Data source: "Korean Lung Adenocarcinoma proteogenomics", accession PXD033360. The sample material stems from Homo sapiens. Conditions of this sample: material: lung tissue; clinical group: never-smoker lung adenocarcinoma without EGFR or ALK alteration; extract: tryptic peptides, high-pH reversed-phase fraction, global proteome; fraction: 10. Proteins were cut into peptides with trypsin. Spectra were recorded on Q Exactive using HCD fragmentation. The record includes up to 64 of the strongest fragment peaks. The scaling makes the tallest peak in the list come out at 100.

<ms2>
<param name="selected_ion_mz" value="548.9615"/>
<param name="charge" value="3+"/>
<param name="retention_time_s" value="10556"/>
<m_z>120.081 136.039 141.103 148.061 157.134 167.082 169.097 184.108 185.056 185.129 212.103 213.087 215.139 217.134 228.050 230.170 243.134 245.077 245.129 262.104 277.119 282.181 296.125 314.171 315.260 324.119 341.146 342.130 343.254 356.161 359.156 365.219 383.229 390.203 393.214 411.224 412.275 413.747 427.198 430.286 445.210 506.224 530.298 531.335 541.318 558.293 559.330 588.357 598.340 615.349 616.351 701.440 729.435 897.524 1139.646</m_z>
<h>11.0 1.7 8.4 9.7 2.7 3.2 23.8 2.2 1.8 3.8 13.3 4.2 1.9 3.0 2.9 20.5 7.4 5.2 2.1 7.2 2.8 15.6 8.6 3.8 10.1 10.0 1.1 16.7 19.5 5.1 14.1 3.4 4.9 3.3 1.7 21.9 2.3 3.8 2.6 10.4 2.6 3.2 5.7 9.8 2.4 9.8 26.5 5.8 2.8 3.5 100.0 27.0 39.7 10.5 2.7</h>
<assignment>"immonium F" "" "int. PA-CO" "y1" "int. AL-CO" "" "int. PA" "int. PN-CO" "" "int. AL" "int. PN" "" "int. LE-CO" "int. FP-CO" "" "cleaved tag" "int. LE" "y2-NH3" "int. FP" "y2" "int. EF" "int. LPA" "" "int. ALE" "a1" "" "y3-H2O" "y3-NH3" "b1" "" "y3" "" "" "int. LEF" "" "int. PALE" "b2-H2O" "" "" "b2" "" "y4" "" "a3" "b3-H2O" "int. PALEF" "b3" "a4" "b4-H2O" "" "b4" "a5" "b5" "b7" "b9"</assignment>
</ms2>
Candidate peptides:
  [TMT6plex]-ISEGLPALEFPNE | confident, 99%
Modifications: a TMT 6/10/11-plex tag on the N-terminus
Molecular formula: C72[13C]4H118N15[15N]O24
Precursor error: +1.0 ppm
Bonds covered: 10 of 12
Precursor neutral mass: 1643.863 Da